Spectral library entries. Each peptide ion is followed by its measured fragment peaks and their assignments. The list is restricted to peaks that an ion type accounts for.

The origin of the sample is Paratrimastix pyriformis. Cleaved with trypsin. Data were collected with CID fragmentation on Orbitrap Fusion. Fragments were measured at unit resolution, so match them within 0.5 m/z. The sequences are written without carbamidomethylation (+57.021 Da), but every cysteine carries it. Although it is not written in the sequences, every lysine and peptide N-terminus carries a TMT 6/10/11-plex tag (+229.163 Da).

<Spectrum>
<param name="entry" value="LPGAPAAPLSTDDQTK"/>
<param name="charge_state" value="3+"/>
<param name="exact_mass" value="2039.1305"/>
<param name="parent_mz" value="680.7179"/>
<peaks>
  <pt mz="333.3" intensity="10" ion="b5++"/>
  <pt mz="343.4" intensity="17" ion="b1"/>
  <pt mz="368.9" intensity="23" ion="b6++"/>
  <pt mz="376.4" intensity="48" ion="y1"/>
  <pt mz="377.3" intensity="10" ion="y1 isotope"/>
  <pt mz="404.5" intensity="30" ion="b7++"/>
  <pt mz="453.0" intensity="30" ion="b8++"/>
  <pt mz="477.3" intensity="34" ion="y2"/>
  <pt mz="478.4" intensity="11" ion="y2 isotope"/>
  <pt mz="509.6" intensity="28" ion="b9++"/>
  <pt mz="512.4" intensity="16" ion="y7++"/>
  <pt mz="568.4" intensity="33" ion="b4"/>
  <pt mz="569.3" intensity="12" ion="b4 isotope"/>
  <pt mz="594.6" intensity="24" ion="b11-H2O++"/>
  <pt mz="605.4" intensity="10" ion="y3"/>
  <pt mz="608.6" intensity="41" ion="y9-H2O++"/>
  <pt mz="617.6" intensity="88" ion="y9++"/>
  <pt mz="652.8" intensity="11" ion="y10++"/>
  <pt mz="720.4" intensity="18" ion="y4"/>
  <pt mz="736.5" intensity="19" ion="b6"/>
  <pt mz="737.4" intensity="11" ion="b6 isotope"/>
  <pt mz="807.5" intensity="100" ion="b7"/>
  <pt mz="808.6" intensity="59" ion="b7 isotope"/>
  <pt mz="833.3" intensity="92" ion="b15++"/>
  <pt mz="835.4" intensity="19" ion="y5"/>
  <pt mz="836.5" intensity="10" ion="y5 isotope"/>
  <pt mz="936.5" intensity="11" ion="y6"/>
  <pt mz="1017.7" intensity="14" ion="b9"/>
  <pt mz="1023.5" intensity="11" ion="y7"/>
  <pt mz="1233.7" intensity="9" ion="y9"/>
  <pt mz="1234.8" intensity="8" ion="y9 isotope"/>
</peaks>
</Spectrum>
Confidence: firm

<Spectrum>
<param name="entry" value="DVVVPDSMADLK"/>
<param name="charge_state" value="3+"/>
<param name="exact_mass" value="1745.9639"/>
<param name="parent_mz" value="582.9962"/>
<peaks>
  <pt mz="376.4" intensity="99" ion="y1"/>
  <pt mz="377.3" intensity="19" ion="y1 isotope"/>
  <pt mz="462.4" intensity="9" ion="b7-H2O++"/>
  <pt mz="471.5" intensity="14" ion="b7++"/>
  <pt mz="489.4" intensity="30" ion="y2"/>
  <pt mz="490.5" intensity="7" ion="y2 isotope"/>
  <pt mz="527.8" intensity="22" ion="b8-H2O++"/>
  <pt mz="537.0" intensity="33" ion="b8++"/>
  <pt mz="543.3" intensity="9" ion="b3"/>
  <pt mz="544.5" intensity="16" ion="y8-H2O++"/>
  <pt mz="553.5" intensity="37" ion="y8++"/>
  <pt mz="563.6" intensity="4" ion="b9-H2O++"/>
  <pt mz="572.6" intensity="78" ion="b9++"/>
  <pt mz="604.4" intensity="54" ion="y3"/>
  <pt mz="605.5" intensity="17" ion="y3 isotope"/>
  <pt mz="630.1" intensity="37" ion="b10++"/>
  <pt mz="642.4" intensity="81" ion="b4"/>
  <pt mz="643.5" intensity="28" ion="b4 isotope"/>
  <pt mz="657.4" intensity="4" ion="y4-H2O"/>
  <pt mz="675.4" intensity="30" ion="y4"/>
  <pt mz="676.5" intensity="10" ion="y4 isotope"/>
  <pt mz="686.7" intensity="100" ion="b11++"/>
  <pt mz="923.5" intensity="7" ion="b7-H2O"/>
  <pt mz="924.5" intensity="4" ion="b7-H2O isotope"/>
  <pt mz="941.5" intensity="8" ion="b7"/>
  <pt mz="942.6" intensity="6" ion="b7 isotope"/>
  <pt mz="1258.8" intensity="5" ion="b10"/>
  <pt mz="1259.7" intensity="5" ion="b10 isotope"/>
</peaks>
</Spectrum>
Confidence: firm